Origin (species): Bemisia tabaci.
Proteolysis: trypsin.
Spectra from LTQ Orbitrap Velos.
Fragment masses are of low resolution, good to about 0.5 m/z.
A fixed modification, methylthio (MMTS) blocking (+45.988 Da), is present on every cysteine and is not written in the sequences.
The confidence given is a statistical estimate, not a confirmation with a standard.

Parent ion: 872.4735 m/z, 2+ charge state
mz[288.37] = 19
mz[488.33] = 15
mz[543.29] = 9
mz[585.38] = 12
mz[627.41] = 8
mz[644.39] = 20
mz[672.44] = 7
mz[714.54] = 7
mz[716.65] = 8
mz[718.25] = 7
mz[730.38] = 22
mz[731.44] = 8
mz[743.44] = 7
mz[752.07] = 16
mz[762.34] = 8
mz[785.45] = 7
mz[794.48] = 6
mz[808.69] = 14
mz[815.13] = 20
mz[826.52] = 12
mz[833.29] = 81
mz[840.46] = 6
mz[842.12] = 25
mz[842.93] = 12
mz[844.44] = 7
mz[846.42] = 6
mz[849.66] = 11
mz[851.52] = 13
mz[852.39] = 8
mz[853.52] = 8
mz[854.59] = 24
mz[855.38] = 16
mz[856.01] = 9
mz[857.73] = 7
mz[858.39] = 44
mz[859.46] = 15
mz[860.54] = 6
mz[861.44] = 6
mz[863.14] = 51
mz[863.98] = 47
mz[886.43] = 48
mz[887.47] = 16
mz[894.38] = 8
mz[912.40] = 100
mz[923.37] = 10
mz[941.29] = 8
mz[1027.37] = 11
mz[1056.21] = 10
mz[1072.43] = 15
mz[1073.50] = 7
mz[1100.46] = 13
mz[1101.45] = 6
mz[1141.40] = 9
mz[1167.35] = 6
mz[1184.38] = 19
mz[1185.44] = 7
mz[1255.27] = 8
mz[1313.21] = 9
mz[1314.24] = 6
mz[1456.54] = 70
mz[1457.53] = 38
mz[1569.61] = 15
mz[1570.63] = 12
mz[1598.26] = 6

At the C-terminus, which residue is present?
R, arginine.

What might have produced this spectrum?
KLAMVEADLERAELR
Confidence in the match: almost certain, 99%

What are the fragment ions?
288.37 y2, 488.33 y4, 644.39 y5, 886.43 y7, 1072.43 y9, 752.07 y13^2+, 808.69 y14^2+, 543.29 b5, 672.44 b6, 743.44 b7, 858.39 b8, 1100.46 b10, 1456.54 b13, 1569.61 b14, 785.45 b14^2+, 627.41 y5-NH3, 840.46 b8-H2O, 863.14 p-H2O^2+, 859.46 b8 13C, 887.47 y7 13C, 1073.50 y9 13C, 1101.45 b10 13C, 1457.53 b13 13C, 1570.63 b14 13C

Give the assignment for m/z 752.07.
m/z 752.07, ion y13^2+, the last 13 residues (AMVEADLERAELR), charge 2+.